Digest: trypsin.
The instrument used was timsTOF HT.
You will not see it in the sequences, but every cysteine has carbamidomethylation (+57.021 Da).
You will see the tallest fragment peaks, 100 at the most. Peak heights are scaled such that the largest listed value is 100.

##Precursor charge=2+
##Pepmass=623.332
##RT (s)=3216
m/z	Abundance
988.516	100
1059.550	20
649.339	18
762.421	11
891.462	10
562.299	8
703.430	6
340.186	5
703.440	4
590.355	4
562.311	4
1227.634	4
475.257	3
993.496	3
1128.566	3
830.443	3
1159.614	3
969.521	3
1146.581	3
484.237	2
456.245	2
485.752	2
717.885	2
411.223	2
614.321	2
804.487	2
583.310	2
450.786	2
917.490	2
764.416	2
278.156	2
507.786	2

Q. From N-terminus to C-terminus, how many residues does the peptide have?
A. 12 residues.

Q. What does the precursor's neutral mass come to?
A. 1244.649 Da, found by subtracting 1.00728 from the m/z and multiplying the difference by 2.

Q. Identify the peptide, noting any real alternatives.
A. VSAPELSGVQMK
ID confidence: 0.99
Not ruled out: none

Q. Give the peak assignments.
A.
278.156  y2
340.186  internal-PEL
411.223  internal-APEL
456.245  a5
484.237  b5
485.752  y9-H2O^2
562.299  y5
583.310  internal-PELSGV
614.321  precursor-H2O^2
649.339  y6
762.421  y7
891.462  y8
988.516  y9
1059.550  y10
1128.566  y11-H2O
1146.581  y11

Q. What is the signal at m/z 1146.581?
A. It is y11 at m/z 1146.581: the last 11 residues (SAPELSGVQMK), charge 1+.

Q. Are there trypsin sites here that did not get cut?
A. Zero missed sites.

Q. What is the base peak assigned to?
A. Assignment for m/z 988.516: y9, i.e. the last 9 residues (PELSGVQMK), charge 1+.